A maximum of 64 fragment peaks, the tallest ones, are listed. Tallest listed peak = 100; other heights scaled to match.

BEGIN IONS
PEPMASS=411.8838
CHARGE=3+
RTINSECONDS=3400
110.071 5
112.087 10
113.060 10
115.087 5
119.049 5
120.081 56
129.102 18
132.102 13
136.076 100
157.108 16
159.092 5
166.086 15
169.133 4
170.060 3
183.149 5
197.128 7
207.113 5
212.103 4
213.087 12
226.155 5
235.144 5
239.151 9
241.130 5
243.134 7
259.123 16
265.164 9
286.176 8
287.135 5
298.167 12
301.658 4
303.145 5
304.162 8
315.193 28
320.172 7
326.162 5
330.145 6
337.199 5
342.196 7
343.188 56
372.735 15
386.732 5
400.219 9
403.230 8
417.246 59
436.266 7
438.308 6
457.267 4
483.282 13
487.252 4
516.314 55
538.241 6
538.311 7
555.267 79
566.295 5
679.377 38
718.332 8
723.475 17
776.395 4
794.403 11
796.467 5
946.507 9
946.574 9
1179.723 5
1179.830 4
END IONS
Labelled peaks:
mz,ion
132.102,y_1 +L
417.246,y_3 +RE
516.314,y_4 +V
679.377,y_5 +Y
794.403,y_6 +D
343.188,b_2 +RW
555.267,b_4 +PD
718.332,b_5 +Y
487.252,b_7++ +VR
243.134,y_2-H2O
400.219,y_3-NH3
776.395,y_6-H2O
326.162,b_2-NH3
538.241,b_4-NH3
315.193,a_2
213.087,internal-PD
112.087,Imm-R-NH3
136.076,Imm-Y
159.092,Imm-W
Assignment: RWPDYVREL
Chance of being right: 99%
Other contenders: none found
Modified residues: none
Chemical formula: C57H84N16O15
Backbone bonds with an ion: 7 of 8
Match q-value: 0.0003
Observed mass: 1232.630 Da
Residues the ladder does not order: R1-W2

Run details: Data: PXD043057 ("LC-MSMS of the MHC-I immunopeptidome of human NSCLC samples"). Taxon: Homo sapiens. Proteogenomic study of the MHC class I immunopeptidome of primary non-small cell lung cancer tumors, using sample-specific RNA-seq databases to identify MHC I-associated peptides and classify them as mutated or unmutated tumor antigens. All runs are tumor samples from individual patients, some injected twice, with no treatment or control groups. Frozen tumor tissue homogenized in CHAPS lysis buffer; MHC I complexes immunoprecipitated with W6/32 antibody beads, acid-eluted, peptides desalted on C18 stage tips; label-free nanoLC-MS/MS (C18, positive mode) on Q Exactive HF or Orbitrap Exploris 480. Conditions of this sample: material: lung tumor tissue; clinical group: non-small cell lung carcinoma; extract: MHC class I immunoprecipitation (W6/32), eluted peptides. Data were acquired on peptides that had not been treated with a protease.